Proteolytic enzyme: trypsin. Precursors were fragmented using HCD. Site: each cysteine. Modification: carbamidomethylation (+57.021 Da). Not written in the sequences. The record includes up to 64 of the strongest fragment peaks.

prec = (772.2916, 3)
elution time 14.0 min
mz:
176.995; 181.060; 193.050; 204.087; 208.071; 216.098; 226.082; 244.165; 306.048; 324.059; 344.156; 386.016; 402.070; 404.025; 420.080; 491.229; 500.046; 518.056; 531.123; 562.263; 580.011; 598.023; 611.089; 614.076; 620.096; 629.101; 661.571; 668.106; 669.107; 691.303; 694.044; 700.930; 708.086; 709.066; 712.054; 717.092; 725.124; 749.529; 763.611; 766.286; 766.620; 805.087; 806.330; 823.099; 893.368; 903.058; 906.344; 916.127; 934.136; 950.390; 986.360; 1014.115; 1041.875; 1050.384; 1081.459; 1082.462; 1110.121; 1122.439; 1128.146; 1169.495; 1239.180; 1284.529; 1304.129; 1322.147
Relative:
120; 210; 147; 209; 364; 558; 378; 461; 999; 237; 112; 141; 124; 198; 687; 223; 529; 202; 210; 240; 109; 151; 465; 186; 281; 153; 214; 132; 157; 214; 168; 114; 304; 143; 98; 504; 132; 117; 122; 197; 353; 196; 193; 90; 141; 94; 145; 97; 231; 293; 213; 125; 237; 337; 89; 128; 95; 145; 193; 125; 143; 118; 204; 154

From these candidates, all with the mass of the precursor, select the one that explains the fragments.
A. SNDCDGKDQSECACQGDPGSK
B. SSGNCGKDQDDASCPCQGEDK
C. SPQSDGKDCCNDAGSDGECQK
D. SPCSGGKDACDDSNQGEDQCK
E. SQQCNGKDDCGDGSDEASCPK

E (SQQCNGKDDCGDGSDEASCPK).

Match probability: 0.99
Peak annotations:
216.10 → b2
244.17 → y2
344.16 → b3
491.23 → y4
562.26 → y5
691.30 → y6
766.29 → precursor-H2O+++
766.62 → precursor-NH3+++
806.33 → y7
893.37 → y8
906.34 → y17++
950.39 → y9
986.36 → y18++
1041.88 → y19-NH3++
1050.38 → y19++
1122.44 → y11